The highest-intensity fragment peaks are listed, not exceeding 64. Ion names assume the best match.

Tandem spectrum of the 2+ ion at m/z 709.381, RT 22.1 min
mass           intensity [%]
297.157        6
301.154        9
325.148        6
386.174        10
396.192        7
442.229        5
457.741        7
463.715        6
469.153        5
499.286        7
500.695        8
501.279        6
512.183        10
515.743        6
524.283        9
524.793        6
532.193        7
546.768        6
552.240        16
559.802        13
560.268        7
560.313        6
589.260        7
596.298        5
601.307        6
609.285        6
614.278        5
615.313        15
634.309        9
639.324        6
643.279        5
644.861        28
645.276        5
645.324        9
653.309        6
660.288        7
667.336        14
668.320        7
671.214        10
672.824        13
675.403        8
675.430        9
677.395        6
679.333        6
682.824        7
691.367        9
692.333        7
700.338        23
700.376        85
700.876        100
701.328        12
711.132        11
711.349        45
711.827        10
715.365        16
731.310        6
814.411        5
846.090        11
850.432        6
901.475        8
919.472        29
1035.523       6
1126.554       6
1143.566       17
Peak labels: 463.715 = b9-NH3^2, 499.286 = b5, 515.743 = b10^2, 524.283 = y9^2, 559.802 = y10^2, 596.298 = b6-H2O, 644.861 = y12^2, 675.403 = y6, 700.376 = p-H2O^2, 700.876 = p-NH3^2, 901.475 = y8-H2O, 919.472 = y8, 1143.566 = b11
Top candidate: EGLAKDEAESLKK
Confidence in the match: 0.99
Elemental formula: C60H104N16O23
Matched intensity: 41%
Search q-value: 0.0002
Taxon: Phocaeicola dorei
Measured neutral mass: 1416.747 Da

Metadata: The sample was sourced from Phocaeicola dorei CL02T00C15. The study asks how Bacteroides species change Clostridioides difficile toxin expression in mixed biofilms. Proteomics compares Phocaeicola (Bacteroides) dorei biofilms grown alone with biofilms co-cultured with C. difficile, three biological replicates each. Digested with trypsin. The instrument was timsTOF Pro.